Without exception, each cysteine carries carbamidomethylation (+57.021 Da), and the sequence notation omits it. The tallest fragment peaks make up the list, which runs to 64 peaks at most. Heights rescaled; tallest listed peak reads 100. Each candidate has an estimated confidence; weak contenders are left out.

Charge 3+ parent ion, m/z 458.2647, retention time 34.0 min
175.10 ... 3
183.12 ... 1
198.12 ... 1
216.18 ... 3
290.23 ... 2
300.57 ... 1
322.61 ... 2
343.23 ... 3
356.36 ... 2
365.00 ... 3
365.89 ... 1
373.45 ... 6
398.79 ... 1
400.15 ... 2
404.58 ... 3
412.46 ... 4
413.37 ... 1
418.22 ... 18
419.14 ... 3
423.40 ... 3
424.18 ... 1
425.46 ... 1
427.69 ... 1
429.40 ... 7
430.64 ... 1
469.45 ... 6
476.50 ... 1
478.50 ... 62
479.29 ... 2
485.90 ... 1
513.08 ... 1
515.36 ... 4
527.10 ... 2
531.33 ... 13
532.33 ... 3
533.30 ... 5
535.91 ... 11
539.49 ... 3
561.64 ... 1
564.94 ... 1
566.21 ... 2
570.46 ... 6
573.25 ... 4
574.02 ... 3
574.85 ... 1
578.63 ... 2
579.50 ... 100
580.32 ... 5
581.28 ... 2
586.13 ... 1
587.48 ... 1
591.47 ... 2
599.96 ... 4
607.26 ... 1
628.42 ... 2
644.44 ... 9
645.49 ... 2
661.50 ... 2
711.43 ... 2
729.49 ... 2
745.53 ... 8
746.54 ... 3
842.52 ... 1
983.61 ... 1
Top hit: SKSDPITLLKDR
Estimated confidence: 99%
Alternative assignments: none found
Modified residues: none
Calculated mass: 1371.7722 Da
Intensity explained: 73%
Bonds covered: 7 of 11
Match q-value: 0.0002
Source protein: Pyruvate dehydrogenase E1 component subunit alpha (PDHA2, A0A1D5PEH3)
Taxon: Gallus gallus
Explained peaks: y1 175.10 | y4 531.33 | y5 644.44 | y6 745.53 | y6²⁺ 373.45 | y9²⁺ 535.91 | y10²⁺ 579.50 | b2 216.18 | b5 515.36 | b6 628.42 | b7 729.49 | b8 842.52 | b11²⁺ 599.96 | y10-H2O²⁺ 570.46 | b10-H2O²⁺ 533.30 | b4 or y3 418.22 | y8²⁺ or b9²⁺ 478.50 | y4 iso1 532.33 | y5 iso1 645.49 | y6 iso1 746.54

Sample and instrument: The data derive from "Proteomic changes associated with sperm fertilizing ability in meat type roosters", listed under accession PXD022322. This sample is of Gallus gallus origin. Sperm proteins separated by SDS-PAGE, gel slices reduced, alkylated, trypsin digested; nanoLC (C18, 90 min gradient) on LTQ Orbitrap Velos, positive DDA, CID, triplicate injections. The sample: material: spermatozoa. Proteins were digested with trypsin. What were the spectra measured on? LTQ Orbitrap Velos. MS2 resolution: low (0.5 m/z tolerance).